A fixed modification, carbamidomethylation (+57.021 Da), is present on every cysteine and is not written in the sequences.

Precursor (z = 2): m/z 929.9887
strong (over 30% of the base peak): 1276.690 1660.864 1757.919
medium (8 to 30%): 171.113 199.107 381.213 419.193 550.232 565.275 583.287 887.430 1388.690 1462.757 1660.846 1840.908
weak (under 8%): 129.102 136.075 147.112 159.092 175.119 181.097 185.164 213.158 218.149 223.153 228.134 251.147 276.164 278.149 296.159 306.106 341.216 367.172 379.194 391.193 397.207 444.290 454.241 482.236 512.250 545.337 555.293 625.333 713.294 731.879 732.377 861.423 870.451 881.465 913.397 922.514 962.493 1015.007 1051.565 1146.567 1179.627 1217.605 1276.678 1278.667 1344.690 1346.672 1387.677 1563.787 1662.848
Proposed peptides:
1. TPPTWPQEYTLTGVLR (prob. 0.99)
Modifications: none
Formula: C86H131N21O25
Monoisotopic mass: 1857.9625 Da
Error: +0.2 ppm
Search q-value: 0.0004
Organism: Nematostella vectensis
Precursor neutral mass: 1857.963 Da
Labelled peaks:
175.119 → y1+
444.290 → y4+
545.337 → y5+
922.514 → y8+
1051.565 → y9+
1179.627 → y10+
1276.690 → y11+
1462.757 → y12+
731.879 → y12++
1563.787 → y13+
1660.864 → y14+
1757.919 → y15+
199.107 → b2+
296.159 → b3+
397.207 → b4+
583.287 → b5+
870.451 → y15-H2O++
181.097 → b2-H2O+
278.149 → b3-H2O+
379.194 → b4-H2O+
565.275 → b5-H2O+
171.113 → a2+
555.293 → a5+
185.164 → internal-VL-CO
213.158 → internal-VL
482.236 → internal-PPTW
136.075 → immonium Y
159.092 → immonium W
732.377 → y12++ isotope

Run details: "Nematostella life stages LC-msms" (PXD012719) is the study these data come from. Sample origin: Nematostella vectensis. Proteolytic enzyme: trypsin. Which instrument? Q Exactive. Multiply charged fragments may be listed at their singly charged m/z, since the data were charge-deconvoluted.